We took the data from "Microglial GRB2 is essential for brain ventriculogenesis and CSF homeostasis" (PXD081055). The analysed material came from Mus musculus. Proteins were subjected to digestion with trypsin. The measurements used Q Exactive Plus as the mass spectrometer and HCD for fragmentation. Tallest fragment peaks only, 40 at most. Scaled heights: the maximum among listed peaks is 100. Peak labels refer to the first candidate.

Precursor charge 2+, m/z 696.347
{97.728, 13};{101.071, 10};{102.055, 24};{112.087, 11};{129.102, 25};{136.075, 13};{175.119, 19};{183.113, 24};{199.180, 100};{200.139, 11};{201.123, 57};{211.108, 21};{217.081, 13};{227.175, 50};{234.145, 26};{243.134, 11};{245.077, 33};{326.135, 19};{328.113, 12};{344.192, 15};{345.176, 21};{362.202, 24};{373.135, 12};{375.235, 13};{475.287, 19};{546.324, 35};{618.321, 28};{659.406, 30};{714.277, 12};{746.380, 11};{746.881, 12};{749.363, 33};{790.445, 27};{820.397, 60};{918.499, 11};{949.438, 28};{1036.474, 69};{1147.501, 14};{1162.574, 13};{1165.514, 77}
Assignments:
102.055: imm(E)
112.087: imm(R-NH3)
175.119: y1
183.113: internal-SL-H2O
199.180: a2
201.123: internal-SL
217.081: internal-ES
227.175: b2
243.134: internal-LE
375.235: y3
618.321: y5
749.363: y6
820.397: y7
949.438: y8
1036.474: y9
1147.501: y10-H2O
1165.514: y10
Ranking:
  LLESEAMNESLR (prob. 0.99)
Mods: none
Formula: C57H98N16O22S
Calculated monoisotopic mass: 1390.6762 Da
Cleavages seen: 8 of 11
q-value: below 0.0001
From protein: Kinesin-like protein KIF21B (Kif21b, Q9QXL1)
Measured neutral mass: 1390.679 Da
Probably mixed in: EVDEQMLAIQSK [z=2] - y2 234.145, y3 362.202, y4 475.287, y5 546.324, y6 659.406, y7 790.445, y10 1162.574